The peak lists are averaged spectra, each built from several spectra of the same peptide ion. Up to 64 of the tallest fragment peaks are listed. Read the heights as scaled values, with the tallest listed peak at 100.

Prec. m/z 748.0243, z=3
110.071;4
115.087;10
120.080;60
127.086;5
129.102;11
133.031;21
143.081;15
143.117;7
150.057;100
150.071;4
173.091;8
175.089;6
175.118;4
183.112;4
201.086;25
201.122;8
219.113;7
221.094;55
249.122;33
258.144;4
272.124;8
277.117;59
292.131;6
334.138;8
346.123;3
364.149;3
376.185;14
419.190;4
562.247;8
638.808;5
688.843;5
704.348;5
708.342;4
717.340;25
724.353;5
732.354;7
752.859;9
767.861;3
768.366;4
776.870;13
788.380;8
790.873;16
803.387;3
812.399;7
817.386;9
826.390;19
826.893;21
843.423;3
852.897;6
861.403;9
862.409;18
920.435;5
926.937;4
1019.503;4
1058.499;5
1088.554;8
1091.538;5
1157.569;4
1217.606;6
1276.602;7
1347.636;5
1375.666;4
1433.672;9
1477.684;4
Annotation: 115.087 (int(AA-CO)), 120.080 (immonium F), 143.081 (int(AA)), 150.057 (y1), 173.091 (int(AE-CO)), 201.086 (int(AE)), 219.113 (int(FA)), 221.094 (y2), 249.122 (a2), 258.144 (int(EK)), 272.124 (int(AAE)), 277.117 (b2), 292.131 (y3), 334.138 (int(DFA)), 346.123 (int(ETD)), 364.149 (int(TDF)), 376.185 (b3), 419.190 (int(FAAE)), 562.247 (b5), 704.348 (a7), 717.340 (b13(2+)), 732.354 (b7), 790.873 (b14(2+)), 803.387 (y15-H2O(2+)), 812.399 (y15(2+)), 817.386 (b15-H2O(2+)), 826.390 (b15(2+)), 826.893 (b15(2+) 13C), 852.897 (b16-H2O(2+)), 1088.554 (b10), 1217.606 (b11), 1433.672 (b13)
Best match: FEVGEGIEKVETDFAAEVAAM (99%)
Modified residues: none; Intensity explained: 73%; Bond coverage: 13 of 20; Taxon: Escherichia coli

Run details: This sample is of Escherichia coli origin. Note that fragmentation was by HCD.